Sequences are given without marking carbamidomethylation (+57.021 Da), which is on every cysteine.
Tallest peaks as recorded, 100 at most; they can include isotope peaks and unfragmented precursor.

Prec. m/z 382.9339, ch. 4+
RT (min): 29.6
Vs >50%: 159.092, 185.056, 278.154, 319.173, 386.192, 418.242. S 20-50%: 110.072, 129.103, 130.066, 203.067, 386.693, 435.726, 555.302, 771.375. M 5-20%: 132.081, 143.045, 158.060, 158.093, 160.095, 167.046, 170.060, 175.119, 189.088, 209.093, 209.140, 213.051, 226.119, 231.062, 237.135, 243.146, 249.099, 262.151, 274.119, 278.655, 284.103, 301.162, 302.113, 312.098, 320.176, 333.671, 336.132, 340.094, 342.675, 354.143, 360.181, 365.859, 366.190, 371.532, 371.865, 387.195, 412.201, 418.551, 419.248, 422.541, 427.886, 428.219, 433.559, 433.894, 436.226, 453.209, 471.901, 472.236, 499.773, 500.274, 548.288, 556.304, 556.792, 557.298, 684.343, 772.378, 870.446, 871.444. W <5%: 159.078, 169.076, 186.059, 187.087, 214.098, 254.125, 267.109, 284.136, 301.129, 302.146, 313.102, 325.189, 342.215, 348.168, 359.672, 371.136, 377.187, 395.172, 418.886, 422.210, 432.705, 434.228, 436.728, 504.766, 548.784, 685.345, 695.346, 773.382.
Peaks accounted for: [(110.072, "Imm-H"), (158.093, "y1-NH3"), (159.092, "Imm-W"), (160.095, "Imm-W isotope"), (175.119, "y1"), (203.067, "a2"), (209.140, "int HV-CO"), (213.051, "b2-H2O"), (231.062, "b2"), (237.135, "int HV"), (243.146, "int NK"), (249.099, "int EH-H2O"), (262.151, "y2"), (267.109, "int EH"), (274.119, "int DW-CO"), (278.154, "y5 2+"), (278.655, "y5 2+ isotope"), (301.129, "int WN"), (301.162, "y3-H2O"), (302.113, "int DW"), (302.146, "y3-NH3"), (319.173, "y3"), (320.176, "y3 isotope"), (333.671, "y6-H2O 2+"), (336.132, "int SEH-H2O"), (342.215, "int NKV"), (342.675, "y6 2+"), (354.143, "int SEH"), (371.532, "y10 3+"), (371.865, "y10 3+ isotope"), (377.187, "y7-H2O 2+"), (386.192, "y7 2+"), (386.693, "y7 2+ isotope"), (387.195, "y7 2+ 2nd isotope"), (418.242, "y4"), (419.248, "y4 isotope"), (433.559, "y11 3+"), (433.894, "y11 3+ isotope"), (434.228, "y11 3+ 2nd isotope"), (435.726, "y8 2+"), (436.226, "y8 2+ isotope"), (436.728, "y8 2+ 2nd isotope"), (453.209, "int VSEH"), (471.901, "y12 3+"), (472.236, "y12 3+ isotope"), (499.773, "y9 2+"), (500.274, "y9 2+ isotope"), (555.302, "y5"), (556.304, "y5 isotope"), (556.792, "y10 2+"), (557.298, "y10 2+ isotope"), (684.343, "y6"), (685.345, "y6 isotope"), (771.375, "y7"), (772.378, "y7 isotope"), (773.382, "y7 2nd isotope"), (870.446, "y8"), (871.444, "y8 isotope")]
Proposed peptide: DDWNKVSEHVGSR (confidence 99%)
Modifications: none
Formula: C64H97N21O23
Precursor error: -0.1 ppm
Matched intensity: 73%
Bond coverage: 12 of 12
Measured neutral mass: 1527.706 Da

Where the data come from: Derived from Homo sapiens. Proteolysis: trypsin. Fragmented using HCD.